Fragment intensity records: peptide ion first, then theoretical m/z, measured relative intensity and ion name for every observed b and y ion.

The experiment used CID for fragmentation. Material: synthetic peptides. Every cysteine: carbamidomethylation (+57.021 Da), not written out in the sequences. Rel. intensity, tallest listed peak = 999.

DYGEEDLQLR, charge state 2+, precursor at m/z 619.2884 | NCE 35
175.119 : 20 = y1
279.098 : 260 = b2
288.203 : 220 = y2
336.119 : 80 = b3
416.262 : 280 = y3
465.162 : 260 = b4
480.243 : 150 = y8^2+
529.346 : 150 = y4
561.775 : 80 = y9^2+
594.204 : 150 = b5
644.373 : 330 = y5
709.231 : 90 = b6
773.415 : 679 = y6
822.315 : 190 = b7
902.458 : 130 = y7
950.374 : 190 = b8
959.479 : 999 = y8
1063.458 : 140 = b9

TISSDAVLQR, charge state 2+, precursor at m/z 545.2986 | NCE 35
175.119 : 60 = y1
215.139 : 240 = b2
302.171 : 50 = b3
303.178 : 80 = y2
389.203 : 10 = b4
394.717 : 20 = y7^2+
416.262 : 150 = y3
438.233 : 50 = y8^2+
494.775 : 20 = y9^2+
504.230 : 60 = b5
515.330 : 80 = y4
575.267 : 30 = b6
586.367 : 80 = y5
674.336 : 60 = b7
701.394 : 40 = y6
787.420 : 40 = b8
788.426 : 310 = y7
875.458 : 999 = y8
915.478 : 90 = b9

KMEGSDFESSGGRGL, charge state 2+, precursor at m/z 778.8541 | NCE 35
260.143 : 50 = b2
317.169 : 20 = y7^2+
345.224 : 20 = y3
389.185 : 150 = b3
402.246 : 50 = y4
446.207 : 40 = b4
455.225 : 10 = y9^2+
459.267 : 120 = y5
506.208 : 20 = b9^2+
533.239 : 50 = b5
546.299 : 210 = y6
584.765 : 40 = y12^2+
606.745 : 20 = b12^2+
633.331 : 619 = y7
648.266 : 609 = b6
649.286 : 130 = y13^2+
684.796 : 280 = b13^2+
713.307 : 220 = b14^2+
714.807 : 410 = y14^2+
762.374 : 350 = y8
795.334 : 60 = b7
909.442 : 999 = y9
924.377 : 230 = b8
1011.409 : 70 = b9
1024.469 : 220 = y10
1098.441 : 50 = b10
1111.501 : 160 = y11
1155.462 : 10 = b11
1168.523 : 719 = y12
1212.484 : 20 = b12
1297.566 : 659 = y13
1428.606 : 500 = y14

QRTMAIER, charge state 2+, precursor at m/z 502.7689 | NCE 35
175.119 : 603 = y1
244.645 : 146 = y4^2+
259.131 : 21 = b4^2+
285.167 : 146 = b2
294.650 : 62 = b5^2+
304.162 : 187 = y2
351.192 : 42 = b6^2+
360.689 : 21 = y6^2+
386.215 : 62 = b3
415.713 : 62 = b7^2+
417.246 : 208 = y3
438.740 : 146 = y7^2+
488.283 : 375 = y4
517.255 : 62 = b4
588.292 : 166 = b5
619.323 : 187 = y5
701.376 : 375 = b6
720.371 : 437 = y6
830.419 : 999 = b7
876.472 : 104 = y7

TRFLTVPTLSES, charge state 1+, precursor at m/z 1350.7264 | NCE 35
405.224 : 10 = b3
518.309 : 10 = b4
619.356 : 40 = b5
633.309 : 220 = y6
718.425 : 100 = b6
732.377 : 30 = y7
833.425 : 30 = y8
916.525 : 20 = b8
1029.609 : 50 = b9
1093.578 : 20 = y10
1116.641 : 80 = b10
1245.684 : 999 = b11
1249.679 : 40 = y11

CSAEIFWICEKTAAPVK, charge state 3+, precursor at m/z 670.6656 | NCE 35
243.158 : 20 = y5^2+
246.181 : 20 = y2
248.070 : 50 = b2
319.107 : 80 = b3
343.234 : 70 = y3
357.729 : 60 = y7^2+
414.271 : 60 = y4
422.250 : 10 = y8^2+
448.150 : 60 = b4
485.308 : 40 = y5
502.266 : 120 = y9^2+
558.808 : 130 = y10^2+
561.234 : 110 = b5
586.356 : 80 = y6
651.847 : 410 = y11^2+
708.302 : 20 = b6
712.820 : 10 = b11^2+
714.451 : 20 = y7
725.382 : 769 = y12^2+
763.344 : 160 = b12^2+
781.924 : 380 = y13^2+
798.863 : 40 = b13^2+
834.381 : 80 = b14^2+
843.493 : 70 = y8
846.445 : 450 = y14^2+
881.963 : 999 = y15^2+
894.381 : 60 = b7
925.479 : 200 = y16^2+
932.442 : 50 = b16^2+
1003.524 : 50 = y9
1007.466 : 30 = b8
1116.608 : 20 = y10

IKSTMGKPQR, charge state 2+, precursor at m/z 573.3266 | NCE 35
175.119 : 50 = y1
242.186 : 40 = b2
329.218 : 10 = b3
358.697 : 40 = y6^2+
400.230 : 330 = y3
409.221 : 30 = y7^2+
430.266 : 30 = b4
452.737 : 420 = y8^2+
486.271 : 20 = b9^2+
516.785 : 480 = y9^2+
528.325 : 110 = y4
561.307 : 320 = b5
585.347 : 300 = y5
618.328 : 20 = b6
716.387 : 210 = y6
746.423 : 310 = b7
817.435 : 270 = y7
843.476 : 30 = b8
904.467 : 999 = y8
971.534 : 110 = b9

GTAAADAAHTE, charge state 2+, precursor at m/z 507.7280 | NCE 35
230.114 : 118 = b3
249.108 : 176 = y2
301.151 : 235 = b4
372.188 : 411 = b5
386.167 : 411 = y3
393.175 : 235 = y8^2+
428.693 : 940 = y9^2+
434.201 : 294 = b10^2+
457.204 : 529 = y4
479.217 : 118 = y10^2+
487.215 : 294 = b6
528.241 : 176 = y5
558.252 : 235 = b7
629.289 : 176 = b8
643.268 : 764 = y6
714.305 : 705 = y7
766.348 : 294 = b9
785.342 : 999 = y8
856.380 : 118 = y9

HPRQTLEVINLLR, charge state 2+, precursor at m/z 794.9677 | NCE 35
235.119 : 43 = b2
288.203 : 14 = y2
391.220 : 43 = b3
401.287 : 29 = y3
431.730 : 43 = b7^2+
481.264 : 87 = b8^2+
515.330 : 72 = y4
519.279 : 29 = b4
537.806 : 58 = b9^2+
594.828 : 319 = b10^2+
599.861 : 72 = y10^2+
620.326 : 29 = b5
628.414 : 101 = y5
651.370 : 232 = b11^2+
677.912 : 999 = y11^2+
707.912 : 130 = b12^2+
726.438 : 608 = y12^2+
727.482 : 333 = y6
733.410 : 43 = b6
856.525 : 58 = y7
862.453 : 246 = b7
961.521 : 58 = b8
969.609 : 87 = y8
1070.657 : 130 = y9
1074.605 : 87 = b9
1188.648 : 58 = b10
1198.715 : 463 = y10
1301.732 : 43 = b11
1354.817 : 29 = y11
1414.817 : 217 = b12

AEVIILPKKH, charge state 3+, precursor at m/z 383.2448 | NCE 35
156.077 : 40 = y1
201.087 : 160 = b2
300.155 : 20 = b3
311.705 : 10 = y5^2+
368.247 : 20 = y6^2+
424.789 : 130 = y7^2+
474.324 : 999 = y8^2+
538.845 : 40 = y9^2+

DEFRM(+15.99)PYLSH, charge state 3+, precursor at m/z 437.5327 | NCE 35
156.077 : 80 = y1
243.109 : 20 = y2
245.077 : 270 = b2
274.627 : 20 = b4^2+
308.658 : 120 = y5^2+
348.145 : 190 = b5^2+
356.193 : 190 = y3
382.176 : 30 = y6^2+
392.145 : 40 = b3
460.226 : 240 = y7^2+
478.203 : 90 = b7^2+
519.256 : 40 = y4
533.761 : 999 = y8^2+
534.745 : 699 = b8^2+
548.246 : 30 = b4
578.261 : 30 = b9^2+
598.282 : 20 = y9^2+
616.309 : 200 = y5
695.282 : 50 = b5

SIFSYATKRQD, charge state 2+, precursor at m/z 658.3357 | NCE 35
201.123 : 30 = b2
262.103 : 40 = y2
348.192 : 40 = b3
359.696 : 30 = y6^2+
418.204 : 160 = y3
435.224 : 30 = b4
441.227 : 80 = y7^2+
449.737 : 20 = b8^2+
484.743 : 170 = y8^2+
527.788 : 50 = b9^2+
546.299 : 120 = y4
558.278 : 999 = y9^2+
591.817 : 130 = b10^2+
598.287 : 20 = b5
614.820 : 70 = y10^2+
647.347 : 160 = y5
669.324 : 10 = b6
718.384 : 370 = y6
770.372 : 50 = b7
881.448 : 210 = y7
898.467 : 20 = b8
968.480 : 250 = y8
1054.568 : 110 = b9
1115.548 : 170 = y9

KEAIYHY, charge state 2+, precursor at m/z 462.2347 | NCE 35
182.081 : 170 = y1
221.637 : 40 = b4^2+
258.145 : 60 = b2
319.140 : 190 = y2
329.182 : 20 = b3
333.666 : 20 = y5^2+
371.698 : 999 = b6^2+
398.187 : 10 = y6^2+
442.266 : 60 = b4
482.203 : 140 = y3
595.287 : 60 = y4
605.329 : 280 = b5
666.325 : 440 = y5
742.388 : 220 = b6
795.367 : 699 = y6

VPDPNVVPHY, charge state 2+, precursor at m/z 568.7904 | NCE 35
182.081 : 250 = y1
197.128 : 20 = b2
312.155 : 90 = b3
319.140 : 80 = y2
413.216 : 150 = y7^2+
416.193 : 270 = y3
470.730 : 160 = y8^2+
478.253 : 999 = b9^2+
515.261 : 150 = y4
519.256 : 280 = y9^2+
523.251 : 70 = b5
614.330 : 20 = y5
622.320 : 130 = b6
721.388 : 190 = b7
728.373 : 20 = y6
818.441 : 40 = b8
825.425 : 210 = y7
940.452 : 80 = y8
955.500 : 260 = b9
1037.505 : 20 = y9